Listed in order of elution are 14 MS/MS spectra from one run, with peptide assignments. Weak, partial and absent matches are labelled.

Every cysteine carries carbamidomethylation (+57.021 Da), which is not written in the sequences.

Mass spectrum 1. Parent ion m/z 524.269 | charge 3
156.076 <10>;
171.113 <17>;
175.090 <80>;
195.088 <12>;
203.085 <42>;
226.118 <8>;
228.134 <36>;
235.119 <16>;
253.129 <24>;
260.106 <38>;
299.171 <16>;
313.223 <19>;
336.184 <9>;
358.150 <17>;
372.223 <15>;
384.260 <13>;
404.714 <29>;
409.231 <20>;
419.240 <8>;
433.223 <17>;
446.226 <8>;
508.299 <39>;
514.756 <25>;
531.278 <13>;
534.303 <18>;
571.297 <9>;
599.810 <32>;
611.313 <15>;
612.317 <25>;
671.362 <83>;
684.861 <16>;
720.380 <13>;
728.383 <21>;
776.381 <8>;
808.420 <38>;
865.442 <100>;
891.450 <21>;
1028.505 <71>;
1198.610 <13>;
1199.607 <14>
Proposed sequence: MAGLGLYGHYVRPH (confident, 99%)
Calculated mass: 1569.7875 Da
Specificity: one end was not made by the enzyme
Identified fragments:
156.076 → y1
171.113 → int. GL
175.090 → a2
195.088 → int. GH
203.085 → b2
228.134 → int. GLG
235.119 → y2-H2O
253.129 → y2
260.106 → b3
299.171 → int. AGLG
336.184 → y5++
358.150 → int. YGH
404.714 → y6++
409.231 → y3
419.240 → int. YVR
433.223 → y7++
508.299 → y4
514.756 → y8++
571.297 → y9++
599.810 → y10++
671.362 → y5
684.861 → y12++
720.380 → y13++
808.420 → y6
865.442 → y7
1028.505 → y8
1198.610 → y10
1199.607 → y10 M+1

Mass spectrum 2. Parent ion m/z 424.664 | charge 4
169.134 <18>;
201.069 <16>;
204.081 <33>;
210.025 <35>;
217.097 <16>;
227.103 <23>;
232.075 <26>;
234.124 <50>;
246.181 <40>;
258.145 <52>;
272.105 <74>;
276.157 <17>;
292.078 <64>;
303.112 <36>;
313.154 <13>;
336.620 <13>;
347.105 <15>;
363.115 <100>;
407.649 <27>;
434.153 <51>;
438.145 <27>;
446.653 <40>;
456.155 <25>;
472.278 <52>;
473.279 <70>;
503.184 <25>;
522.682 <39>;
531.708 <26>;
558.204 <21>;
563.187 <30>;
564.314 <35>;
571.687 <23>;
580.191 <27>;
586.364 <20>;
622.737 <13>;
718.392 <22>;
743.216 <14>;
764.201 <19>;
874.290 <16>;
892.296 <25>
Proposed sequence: MCAAEAAVSDDNFEK with a calcium ion in place of two protons (+37.947 Da); the site is not settled (fairly confident, 90%)
Identified fragments:
258.145 → y2-H2O
276.157 → y2
292.078 → b2
303.112 → int. CAA
363.115 → b3
434.153 → b4
438.145 → y7-NH3++
446.653 → y7++
531.708 → y9++
563.187 → b5
622.737 → y11-H2O++
874.290 → y7-H2O
892.296 → y7

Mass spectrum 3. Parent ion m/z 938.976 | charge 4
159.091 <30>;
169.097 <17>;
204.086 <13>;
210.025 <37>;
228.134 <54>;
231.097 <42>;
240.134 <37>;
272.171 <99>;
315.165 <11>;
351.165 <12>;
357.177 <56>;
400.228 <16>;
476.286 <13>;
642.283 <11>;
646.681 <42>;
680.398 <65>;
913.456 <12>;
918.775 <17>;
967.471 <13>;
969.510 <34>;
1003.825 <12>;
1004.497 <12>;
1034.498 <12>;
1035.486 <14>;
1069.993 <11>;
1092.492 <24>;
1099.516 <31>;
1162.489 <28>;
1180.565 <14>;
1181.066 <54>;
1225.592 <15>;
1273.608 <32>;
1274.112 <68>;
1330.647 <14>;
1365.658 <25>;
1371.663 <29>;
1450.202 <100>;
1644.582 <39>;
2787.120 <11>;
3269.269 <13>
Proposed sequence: VQEVGVLQPAAISVYEYYNQKHCVKFYHPQR with an M+2 precursor (leaning, 75%) / VQEVGVLQPAAISVYEYYN[Deamidated]QKHCVKFYHPQR with an M+1 precursor (doubtful, 10%) / something else (doubtful, 15%)
Identified fragments for the first candidate:
228.134 → b2
240.134 → int. PAA
357.177 → b3
400.228 → y3
1034.498 → y15++
1180.565 → y17++
1181.066 → y17++ M+1
1273.608 → y19++
1274.112 → y19++ M+1
1330.647 → b23-NH3++
1365.658 → y21++
1371.663 → y10

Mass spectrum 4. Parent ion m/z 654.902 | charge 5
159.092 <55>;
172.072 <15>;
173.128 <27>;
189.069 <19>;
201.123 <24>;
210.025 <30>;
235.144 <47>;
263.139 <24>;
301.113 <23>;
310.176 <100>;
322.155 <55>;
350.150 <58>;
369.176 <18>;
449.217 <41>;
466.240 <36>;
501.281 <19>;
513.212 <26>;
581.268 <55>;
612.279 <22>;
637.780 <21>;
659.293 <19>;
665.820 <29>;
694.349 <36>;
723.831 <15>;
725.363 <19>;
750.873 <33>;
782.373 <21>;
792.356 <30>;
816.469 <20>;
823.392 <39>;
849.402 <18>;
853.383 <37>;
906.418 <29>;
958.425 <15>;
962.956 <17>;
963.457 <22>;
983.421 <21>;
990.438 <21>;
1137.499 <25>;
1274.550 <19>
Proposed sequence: VYWYLMGMGNEIDIHTAHFHGHSFDYK with an M+2 precursor (fairly confident, 95%)
Calculated mass: 3267.4695 Da
Identified fragments:
159.092 → imm. W
172.072 → int. GN
189.069 → int. MG
235.144 → a2
263.139 → b2
301.113 → int. GNE
310.176 → y2
322.155 → int. YW-CO
350.150 → int. YW
449.217 → b3
513.212 → int. YWY
612.279 → b4
637.780 → y10++
659.293 → y5
723.831 → y12++
725.363 → b5
792.356 → y13++
853.383 → y7
906.418 → y15++
962.956 → y16++
963.457 → y16++ M+1
990.438 → y8
1137.499 → y9
1274.550 → y10

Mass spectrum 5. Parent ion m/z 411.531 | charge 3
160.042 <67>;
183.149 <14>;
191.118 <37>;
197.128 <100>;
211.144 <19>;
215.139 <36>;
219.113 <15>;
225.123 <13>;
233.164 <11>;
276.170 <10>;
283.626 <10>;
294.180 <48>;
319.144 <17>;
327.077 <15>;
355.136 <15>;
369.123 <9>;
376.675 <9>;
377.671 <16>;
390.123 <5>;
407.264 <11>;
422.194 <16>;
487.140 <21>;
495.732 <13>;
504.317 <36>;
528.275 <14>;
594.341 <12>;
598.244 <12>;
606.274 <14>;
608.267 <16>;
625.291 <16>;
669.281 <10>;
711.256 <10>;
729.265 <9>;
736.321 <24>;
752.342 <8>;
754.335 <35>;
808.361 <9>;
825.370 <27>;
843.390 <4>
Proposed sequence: ELFAEDPLFK with an aluminium ion in place of three protons (+23.958 Da) (unlocalised) (fairly confident, 90%)
Identified fragments:
215.139 → a2
225.123 → b2-H2O
276.170 → y2-H2O
294.180 → y2
377.671 → y6-H2O++
407.264 → y3
422.194 → y7++
487.140 → int. FAE[Cation:Al]D
495.732 → y8++
504.317 → y4
711.256 → b6-H2O
729.265 → b6
754.335 → y6-H2O
825.370 → y7-H2O
843.390 → y7

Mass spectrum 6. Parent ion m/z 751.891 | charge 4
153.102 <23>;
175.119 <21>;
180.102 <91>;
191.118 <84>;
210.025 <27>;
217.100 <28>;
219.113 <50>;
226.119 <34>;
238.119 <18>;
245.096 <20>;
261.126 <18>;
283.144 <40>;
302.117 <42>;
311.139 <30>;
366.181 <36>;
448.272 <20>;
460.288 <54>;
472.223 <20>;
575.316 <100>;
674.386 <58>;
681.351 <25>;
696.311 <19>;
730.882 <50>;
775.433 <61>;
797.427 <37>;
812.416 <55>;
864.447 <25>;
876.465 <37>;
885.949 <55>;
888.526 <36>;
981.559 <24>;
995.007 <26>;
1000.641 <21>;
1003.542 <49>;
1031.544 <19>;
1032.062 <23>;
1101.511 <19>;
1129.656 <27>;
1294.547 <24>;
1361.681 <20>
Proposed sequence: not identified

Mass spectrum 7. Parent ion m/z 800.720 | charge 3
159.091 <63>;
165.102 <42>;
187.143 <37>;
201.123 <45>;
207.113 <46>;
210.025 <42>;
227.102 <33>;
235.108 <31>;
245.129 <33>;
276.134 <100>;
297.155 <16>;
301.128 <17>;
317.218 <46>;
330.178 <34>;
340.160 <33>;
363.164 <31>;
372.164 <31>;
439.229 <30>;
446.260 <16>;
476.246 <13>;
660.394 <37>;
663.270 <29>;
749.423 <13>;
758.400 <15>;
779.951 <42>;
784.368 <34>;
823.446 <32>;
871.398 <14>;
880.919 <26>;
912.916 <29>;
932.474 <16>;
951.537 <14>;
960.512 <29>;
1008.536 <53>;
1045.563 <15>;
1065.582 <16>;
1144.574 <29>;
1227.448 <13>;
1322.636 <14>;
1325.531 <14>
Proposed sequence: LSFQVAWNMNTM[Oxidation]HYTIEGLK with an M+1 precursor (fairly confident, 90%)
Calculated mass: 2398.1450 Da
Identified fragments:
159.091 → imm. W
201.123 → b2
317.218 → y3
330.178 → b3-H2O
363.164 → int. SFQ
372.164 → int. AWN
446.260 → y4
476.246 → b4
660.394 → y6
784.368 → y13++
823.446 → y7
880.919 → y15-CH4SO++
912.916 → y15++
960.512 → y8
1322.636 → y11

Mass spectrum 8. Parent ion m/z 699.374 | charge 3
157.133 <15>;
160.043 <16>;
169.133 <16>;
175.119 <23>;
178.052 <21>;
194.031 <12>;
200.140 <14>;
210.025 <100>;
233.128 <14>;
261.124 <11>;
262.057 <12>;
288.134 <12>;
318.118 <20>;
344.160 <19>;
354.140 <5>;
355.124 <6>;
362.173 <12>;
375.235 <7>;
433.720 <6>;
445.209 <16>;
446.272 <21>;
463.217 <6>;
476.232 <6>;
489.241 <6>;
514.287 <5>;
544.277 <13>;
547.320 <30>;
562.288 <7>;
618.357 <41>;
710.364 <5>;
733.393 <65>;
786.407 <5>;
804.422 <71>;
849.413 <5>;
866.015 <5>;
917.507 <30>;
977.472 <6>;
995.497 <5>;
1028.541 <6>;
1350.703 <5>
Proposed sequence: LAPYTTVFGTQLADATATVR (fairly confident, 90%)
Calculated mass: 2095.0950 Da
Specificity: one end was not made by the enzyme
Identified fragments:
157.133 → a2
175.119 → y1
233.128 → int. PY-CO
261.124 → int. PY
344.160 → int. PYT-H2O
362.173 → int. PYT
375.235 → y3
446.272 → y4
463.217 → int. PYTT
547.320 → y5
562.288 → int. PYTTV
618.357 → y6
786.407 → y8-H2O
804.422 → y8
917.507 → y9
1028.541 → y10-NH3
1350.703 → y13

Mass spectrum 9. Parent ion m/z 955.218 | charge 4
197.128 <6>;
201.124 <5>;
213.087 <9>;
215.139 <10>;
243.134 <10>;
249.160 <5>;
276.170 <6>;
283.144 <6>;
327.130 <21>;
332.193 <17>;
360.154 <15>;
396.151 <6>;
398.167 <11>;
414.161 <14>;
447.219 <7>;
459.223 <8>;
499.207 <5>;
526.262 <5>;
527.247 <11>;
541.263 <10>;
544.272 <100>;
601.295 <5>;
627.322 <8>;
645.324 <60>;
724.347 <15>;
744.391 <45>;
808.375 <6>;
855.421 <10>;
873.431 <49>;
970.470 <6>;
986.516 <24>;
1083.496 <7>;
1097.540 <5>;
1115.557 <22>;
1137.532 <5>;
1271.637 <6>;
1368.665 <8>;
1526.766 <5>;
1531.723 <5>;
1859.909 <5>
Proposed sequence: YFKPGMPFDVSVYITNP[Oxidation]DNSPASGVEIEVTPDNAK with an M+3 precursor (leaning, 75%) / YFKPGMPFDVSVYITNPDNSP[Oxidation]ASGVEIEVTPDNAK with an M+3 precursor (doubtful, 10%)
Identified fragments for the first candidate:
197.128 → int. IT-H2O
201.124 → y2-NH3
213.087 → int. PD
215.139 → int. IT
243.134 → int. EI
276.170 → int. FK
283.144 → a2
327.130 → int. PDN
332.193 → y3
360.154 → int. PFD
398.167 → int. PDNA
414.161 → int. DNSP
447.219 → y4
459.223 → int. PFDV
526.262 → y5-H2O
527.247 → y5-NH3
541.263 → int. PASGVE
544.272 → y5
645.324 → y6
724.347 → b6
744.391 → y7
855.421 → y8-H2O
873.431 → y8
986.516 → y9
1083.496 → b9
1097.540 → y10-H2O
1115.557 → y10
1271.637 → y12
1368.665 → b12
1526.766 → y15
1531.723 → b13
1859.909 → b16

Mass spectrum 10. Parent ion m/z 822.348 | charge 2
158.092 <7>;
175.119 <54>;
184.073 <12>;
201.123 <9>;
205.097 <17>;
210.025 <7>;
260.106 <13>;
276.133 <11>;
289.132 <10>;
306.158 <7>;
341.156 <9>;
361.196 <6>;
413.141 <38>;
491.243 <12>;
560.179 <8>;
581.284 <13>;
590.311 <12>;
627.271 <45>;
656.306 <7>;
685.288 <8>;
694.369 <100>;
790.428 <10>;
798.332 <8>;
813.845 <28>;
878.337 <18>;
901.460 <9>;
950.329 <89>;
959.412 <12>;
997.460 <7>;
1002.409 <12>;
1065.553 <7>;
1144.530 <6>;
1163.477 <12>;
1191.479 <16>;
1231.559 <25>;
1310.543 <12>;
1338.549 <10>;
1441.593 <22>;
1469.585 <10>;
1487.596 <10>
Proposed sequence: FGADSFGMDLGAFMR, carrying a sodium ion in place of a proton (+21.982 Da) at an undetermined site (fairly confident, 90%)
Identified fragments:
158.092 → y1-NH3
175.119 → y1
205.097 → b2
276.133 → b3
289.132 → y2-NH3
306.158 → y2
413.141 → b4
581.284 → y5
694.369 → y6
813.845 → prec-NH3++
950.329 → b9
997.460 → y9
1144.530 → y10
1163.477 → a12
1191.479 → b12
1231.559 → y11
1310.543 → a13
1338.549 → b13
1441.593 → a14
1469.585 → b14

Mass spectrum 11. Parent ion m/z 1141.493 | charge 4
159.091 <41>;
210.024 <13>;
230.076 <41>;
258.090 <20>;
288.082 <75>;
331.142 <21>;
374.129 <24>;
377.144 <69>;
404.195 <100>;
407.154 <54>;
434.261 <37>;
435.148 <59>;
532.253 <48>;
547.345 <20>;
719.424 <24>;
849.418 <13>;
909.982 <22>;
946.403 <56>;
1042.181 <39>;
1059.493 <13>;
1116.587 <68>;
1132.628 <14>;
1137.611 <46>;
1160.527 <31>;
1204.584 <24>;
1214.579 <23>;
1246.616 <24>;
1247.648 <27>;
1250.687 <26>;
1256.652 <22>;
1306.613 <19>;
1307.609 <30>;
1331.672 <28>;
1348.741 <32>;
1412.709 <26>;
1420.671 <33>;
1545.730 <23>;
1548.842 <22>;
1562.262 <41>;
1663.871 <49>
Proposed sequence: DDGFLWCSTTYNFDDDGKYGFCPHELLFTLGGNADGAPCK with an M+2 precursor (tentative, 50%) / DDGFLWCSTTYN[Deamidated]FDDDGKYGFCPHELLFTLGGNADGAPCK with an M+1 precursor (doubtful, 10%) / something else (tentative, 40%)
Identified fragments for the first candidate:
159.091 → imm. W
288.082 → b3
377.144 → int. NFD
404.195 → y3
407.154 → a4
435.148 → b4
532.253 → y5
946.403 → y10
1059.493 → y11
1160.527 → y12
1307.609 → y13
1420.671 → y14

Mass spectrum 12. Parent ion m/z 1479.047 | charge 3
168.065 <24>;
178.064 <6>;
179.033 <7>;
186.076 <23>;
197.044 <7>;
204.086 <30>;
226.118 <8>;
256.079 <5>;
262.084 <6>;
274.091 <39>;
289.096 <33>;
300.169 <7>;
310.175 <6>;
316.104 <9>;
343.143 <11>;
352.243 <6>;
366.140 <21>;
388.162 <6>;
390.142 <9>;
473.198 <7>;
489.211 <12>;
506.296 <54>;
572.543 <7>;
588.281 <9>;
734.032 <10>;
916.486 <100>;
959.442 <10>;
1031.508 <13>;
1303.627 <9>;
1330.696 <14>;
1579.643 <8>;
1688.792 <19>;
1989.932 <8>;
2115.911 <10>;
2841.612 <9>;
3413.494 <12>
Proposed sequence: VTCQVELEVPQECSFVLHTADCALSEVSVIDPQGQPVYK with an M+3 precursor (tentative, 60%) / something else (tentative, 40%)
Identified fragments:
310.175 → y2
343.143 → b3-H2O
388.162 → int. CQV
390.142 → int. TCQ
489.211 → b4
506.296 → y4
588.281 → b5
916.486 → y8
959.442 → b8
1031.508 → y9
1330.696 → y12

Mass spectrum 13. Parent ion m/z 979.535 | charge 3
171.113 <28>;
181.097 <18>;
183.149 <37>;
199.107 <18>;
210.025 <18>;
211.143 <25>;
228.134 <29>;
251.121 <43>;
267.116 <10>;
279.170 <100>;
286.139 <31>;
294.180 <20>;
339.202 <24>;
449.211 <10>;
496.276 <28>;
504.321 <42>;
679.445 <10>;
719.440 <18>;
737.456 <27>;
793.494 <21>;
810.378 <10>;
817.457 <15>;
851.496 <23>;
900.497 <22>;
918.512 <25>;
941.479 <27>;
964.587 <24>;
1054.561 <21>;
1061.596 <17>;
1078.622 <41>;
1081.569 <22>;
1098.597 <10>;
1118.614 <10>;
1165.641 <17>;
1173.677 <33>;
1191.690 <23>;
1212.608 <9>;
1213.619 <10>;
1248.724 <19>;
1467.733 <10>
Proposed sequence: IGDPIKINLNLGPTPIQIHDLTYMFL (fairly confident, 90%)
Calculated mass: 2935.5881 Da
Specificity: one end was not made by the enzyme
Identified fragments:
171.113 → b2
181.097 → int. PT-H2O
183.149 → int. PI-CO
199.107 → int. PT
211.143 → int. PI
228.134 → int. IN
279.170 → y2
286.139 → b3
339.202 → int. PIQ
496.276 → b5
679.445 → int. PIKINL
719.440 → b7-H2O
737.456 → b7
851.496 → b8
964.587 → b9
1061.596 → b10-NH3
1078.622 → b10
1248.724 → b12

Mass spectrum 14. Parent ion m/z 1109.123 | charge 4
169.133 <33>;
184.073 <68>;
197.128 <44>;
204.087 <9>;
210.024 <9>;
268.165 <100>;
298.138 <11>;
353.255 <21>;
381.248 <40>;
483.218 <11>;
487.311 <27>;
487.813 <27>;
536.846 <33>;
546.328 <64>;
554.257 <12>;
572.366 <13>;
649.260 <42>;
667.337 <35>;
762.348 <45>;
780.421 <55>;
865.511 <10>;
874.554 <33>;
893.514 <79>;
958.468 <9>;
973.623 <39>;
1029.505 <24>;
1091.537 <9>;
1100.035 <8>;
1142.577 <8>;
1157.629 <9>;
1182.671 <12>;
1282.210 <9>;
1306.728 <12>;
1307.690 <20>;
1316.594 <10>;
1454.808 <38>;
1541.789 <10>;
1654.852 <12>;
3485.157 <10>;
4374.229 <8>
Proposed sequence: ILAHNLIVVVAAYFPAEFTPEIHLSVDKFLQQLALALAEK with an M+1 precursor (tentative, 55%) / something else (tentative, 45%)
Identified fragments:
487.311 → b9++
487.813 → b9++ M+1
536.846 → b10++
572.366 → b11++
874.554 → b8
973.623 → b9
1454.808 → y26++

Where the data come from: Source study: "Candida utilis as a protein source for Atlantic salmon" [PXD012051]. Biological source: Salmo salar. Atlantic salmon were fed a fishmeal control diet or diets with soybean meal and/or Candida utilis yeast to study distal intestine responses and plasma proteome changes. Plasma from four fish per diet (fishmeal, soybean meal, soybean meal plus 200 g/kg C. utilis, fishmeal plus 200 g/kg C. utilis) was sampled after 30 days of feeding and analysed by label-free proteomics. Experimental condition: material: blood plasma. Digestion was done with trypsin. Spectra were acquired on Q Exactive.